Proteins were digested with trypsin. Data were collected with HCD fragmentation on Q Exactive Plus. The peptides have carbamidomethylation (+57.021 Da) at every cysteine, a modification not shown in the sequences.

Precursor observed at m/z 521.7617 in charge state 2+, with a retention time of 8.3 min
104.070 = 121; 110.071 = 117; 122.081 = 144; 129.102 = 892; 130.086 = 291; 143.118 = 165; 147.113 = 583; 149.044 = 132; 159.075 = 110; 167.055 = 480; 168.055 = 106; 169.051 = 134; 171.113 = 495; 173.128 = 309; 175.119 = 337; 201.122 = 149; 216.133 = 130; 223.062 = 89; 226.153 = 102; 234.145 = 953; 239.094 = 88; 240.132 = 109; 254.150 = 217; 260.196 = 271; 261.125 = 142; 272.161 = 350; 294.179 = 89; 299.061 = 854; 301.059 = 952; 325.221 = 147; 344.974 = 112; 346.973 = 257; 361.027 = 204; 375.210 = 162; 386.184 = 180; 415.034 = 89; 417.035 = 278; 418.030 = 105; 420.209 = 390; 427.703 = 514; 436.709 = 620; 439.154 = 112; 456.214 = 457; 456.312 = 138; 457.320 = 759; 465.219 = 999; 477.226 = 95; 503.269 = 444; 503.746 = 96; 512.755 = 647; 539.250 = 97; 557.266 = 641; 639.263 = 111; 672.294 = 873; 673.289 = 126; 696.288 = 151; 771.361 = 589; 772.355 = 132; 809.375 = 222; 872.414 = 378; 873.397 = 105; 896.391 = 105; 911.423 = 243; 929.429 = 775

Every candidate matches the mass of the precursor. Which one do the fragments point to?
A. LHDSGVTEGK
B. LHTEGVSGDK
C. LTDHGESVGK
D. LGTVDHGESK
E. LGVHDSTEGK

It is D, LGTVDHGESK. Count of matched b and y ions: 3 for A, 3 for B, 3 for C, 14 for D and 6 for E.

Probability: 99%
Labelled peaks:
- y1, 147.113
- y2, 234.145
- y4, 420.209
- y5, 557.266
- y6, 672.294
- y7, 771.361
- y7^2+, 386.184
- y8, 872.414
- y8^2+, 436.709
- y9, 929.429
- y9^2+, 465.219
- b2, 171.113
- b3, 272.161
- b8, 809.375
- y1-H2O, 129.102
- y1-NH3, 130.086
- y2-H2O, 216.133
- y8-H2O^2+, 427.703
- y9-H2O, 911.423
- y9-H2O^2+, 456.214
- b3-H2O, 254.150
- a2, 143.118
- precursor-H2O^2+, 512.755
- GT internal, 159.075
- TV-CO internal, 173.128
- TV internal, 201.122
- DHGE internal, 439.154
- H immonium, 110.071